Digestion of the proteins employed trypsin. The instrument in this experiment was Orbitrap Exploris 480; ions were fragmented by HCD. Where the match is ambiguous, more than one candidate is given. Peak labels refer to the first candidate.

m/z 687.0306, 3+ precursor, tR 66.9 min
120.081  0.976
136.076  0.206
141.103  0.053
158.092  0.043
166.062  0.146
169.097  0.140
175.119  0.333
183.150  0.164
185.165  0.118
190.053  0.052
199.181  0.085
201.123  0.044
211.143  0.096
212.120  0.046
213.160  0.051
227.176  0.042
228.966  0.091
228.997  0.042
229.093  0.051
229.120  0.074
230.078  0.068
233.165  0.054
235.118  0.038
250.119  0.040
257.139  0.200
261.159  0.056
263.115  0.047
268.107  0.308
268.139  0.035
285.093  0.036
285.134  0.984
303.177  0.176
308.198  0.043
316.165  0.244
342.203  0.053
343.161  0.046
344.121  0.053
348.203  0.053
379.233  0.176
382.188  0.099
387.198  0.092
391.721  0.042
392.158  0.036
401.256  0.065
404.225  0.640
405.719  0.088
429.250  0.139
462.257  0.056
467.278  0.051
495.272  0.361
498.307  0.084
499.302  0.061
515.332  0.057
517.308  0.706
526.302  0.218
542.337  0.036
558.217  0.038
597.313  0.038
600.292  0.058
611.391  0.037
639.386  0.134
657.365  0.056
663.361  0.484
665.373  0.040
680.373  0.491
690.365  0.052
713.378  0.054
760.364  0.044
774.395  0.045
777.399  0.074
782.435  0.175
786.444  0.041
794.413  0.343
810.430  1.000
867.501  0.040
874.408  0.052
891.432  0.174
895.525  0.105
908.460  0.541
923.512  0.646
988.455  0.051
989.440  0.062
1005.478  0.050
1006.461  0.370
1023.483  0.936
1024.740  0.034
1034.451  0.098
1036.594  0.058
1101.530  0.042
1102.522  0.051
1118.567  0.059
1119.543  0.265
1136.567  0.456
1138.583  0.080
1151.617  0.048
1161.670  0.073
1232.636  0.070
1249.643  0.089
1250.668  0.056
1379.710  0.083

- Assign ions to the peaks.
    175.119 y1
  303.177 y2
  404.225 y3
  517.308 y4
  680.373 y5
  794.413 y6
  908.460 y7
  1023.483 y8
  1136.567 y9
  1249.643 y10
  285.134 b2
  382.188 b3
  495.272 b4
  663.361 b6
  810.430 b7
  405.719 b7^2
  923.512 b8
  462.257 b8^2
  1036.594 b9
  1151.617 b10
  1379.710 b12
  690.365 b12^2
  158.092 y1-NH3
  387.198 y3-NH3
  499.302 y4-H2O
  891.432 y7-NH3
  1005.478 y8-H2O
  1006.461 y8-NH3
  1118.567 y9-H2O
  1119.543 y9-NH3
  1232.636 y10-NH3
  774.395 y13-NH3^2
  257.139 a2
  467.278 a4
  782.435 a7
  141.103 internal-PA-CO
  169.097 internal-PA
  183.150 internal-PL-CO
  199.181 internal-LL-CO
  201.123 internal-LD-CO
  211.143 internal-PL
  227.176 internal-LL
  229.093 internal-NN
  229.120 internal-LD
  230.078 internal-DN
  233.165 internal-FL-CO
  235.118 internal-HP
  261.159 internal-FL
  308.198 internal-PLP
  316.165 internal-PAF
  342.203 internal-LLD
  343.161 internal-LDN
  344.121 internal-DNN
  348.203 internal-HPL
  379.233 internal-PLPA
  392.158 internal-NNY
  429.250 internal-LPAF
  526.302 internal-PLPAF
  542.337 internal-PAFLL
  639.386 internal-PLPAFL
  120.081 immonium F
  136.076 immonium Y

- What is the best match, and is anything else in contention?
  FHPLPAFLLDNNYLTQR (near certain, 99%)